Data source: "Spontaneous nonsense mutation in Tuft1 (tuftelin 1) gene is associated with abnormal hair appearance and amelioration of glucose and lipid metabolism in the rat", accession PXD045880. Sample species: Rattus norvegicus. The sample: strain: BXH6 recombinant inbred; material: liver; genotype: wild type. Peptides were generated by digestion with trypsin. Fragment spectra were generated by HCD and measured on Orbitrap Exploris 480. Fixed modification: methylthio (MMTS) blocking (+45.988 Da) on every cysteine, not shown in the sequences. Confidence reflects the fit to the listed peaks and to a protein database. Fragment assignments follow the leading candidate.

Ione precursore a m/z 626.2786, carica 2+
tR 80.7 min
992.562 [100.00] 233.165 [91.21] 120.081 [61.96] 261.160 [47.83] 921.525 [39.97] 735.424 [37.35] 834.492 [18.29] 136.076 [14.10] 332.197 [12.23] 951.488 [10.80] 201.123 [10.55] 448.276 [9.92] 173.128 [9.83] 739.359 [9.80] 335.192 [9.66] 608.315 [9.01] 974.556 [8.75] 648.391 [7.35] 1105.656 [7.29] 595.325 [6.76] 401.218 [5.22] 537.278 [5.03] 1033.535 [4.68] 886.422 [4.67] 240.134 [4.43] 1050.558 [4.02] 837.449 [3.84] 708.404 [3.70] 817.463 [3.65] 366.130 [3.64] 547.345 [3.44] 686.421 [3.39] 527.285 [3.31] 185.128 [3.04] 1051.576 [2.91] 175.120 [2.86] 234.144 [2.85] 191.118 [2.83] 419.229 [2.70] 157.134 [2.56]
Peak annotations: 175.120 is y1 +R, 537.278 is y5, 608.315 is y6 +A, 739.359 is y7 +M, 886.422 is y8 +F, 366.130 is b3 +SDY, 120.081 is immonium F, 136.076 is immonium Y
Rank 1: SDYFMAFSAGR
Chance of being right: 99%
Not ruled out: -
Formula: C56H78N14O17S
Calculated monoisotopic mass: 1250.5390 Da
Matched intensity: 19%
Backbone bonds with an ion: 5 of 10
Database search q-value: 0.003
Organism: Rattus norvegicus
Neutral mass: 1250.543 Da
Order not shown by the fragments: S1-Y3, F7-G10
Probably co-isolated: FLASVSTVLTSK [z=2] - 234.144 is y2, 261.160 is b2, 332.197 is b3, 335.192 is y3, 419.229 is b4, 448.276 is y4, 547.345 is y5, 648.391 is y6, 735.424 is y7, 834.492 is y8, 921.525 is y9, 992.562 is y10